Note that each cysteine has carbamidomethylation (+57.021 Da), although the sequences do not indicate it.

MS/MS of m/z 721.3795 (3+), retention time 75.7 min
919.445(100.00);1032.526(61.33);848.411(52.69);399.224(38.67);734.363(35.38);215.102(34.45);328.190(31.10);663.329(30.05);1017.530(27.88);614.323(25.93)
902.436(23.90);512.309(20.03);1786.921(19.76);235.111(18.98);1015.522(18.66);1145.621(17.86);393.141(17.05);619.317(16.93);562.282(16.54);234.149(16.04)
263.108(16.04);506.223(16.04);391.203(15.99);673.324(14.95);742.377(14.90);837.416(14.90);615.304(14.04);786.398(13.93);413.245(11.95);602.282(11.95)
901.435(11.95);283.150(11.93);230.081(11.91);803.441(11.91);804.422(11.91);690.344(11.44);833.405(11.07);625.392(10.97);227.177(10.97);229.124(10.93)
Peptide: DVLALLDNYLIANATQAESK
Confidence: 0.99
Alternative assignments: -
Modifications: none
Calculated mass: 2161.1267 Da
Precursor error: -4.6 ppm
Matched intensity: 67%
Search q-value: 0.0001
Order not fixed by the main ion series: D1-V2, D7-Y9, Q16-E18, S19-K20
Matched peaks: y(2) = 234.149, y(5) = 562.282, y(6) = 663.329, y(7) = 734.363, y(8) = 848.411, y(9) = 919.445, y(10) = 1032.526, y(11) = 1145.621, b(2) = 215.102, b(3) = 328.190, b(4) = 399.224, b(5) = 512.309, b(6) = 625.392, b(9) = 1017.530, y(9)-H2O = 901.435, y(9)-NH3 = 902.436, y(10)-NH3 = 1015.522, internal LL = 227.177, internal DNY = 393.141, internal LDNY = 506.223

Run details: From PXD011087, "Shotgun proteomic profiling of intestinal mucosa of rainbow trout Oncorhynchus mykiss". The analysed material came from Oncorhynchus mykiss. The sample: material: posterior intestinal mucosa; treatment: mock exposure (sterile tryptic soya broth); time: 3 days post exposure; extract: FASP tryptic digest. Proteins were proteolysed with trypsin. The instrument used was TripleTOF 5600.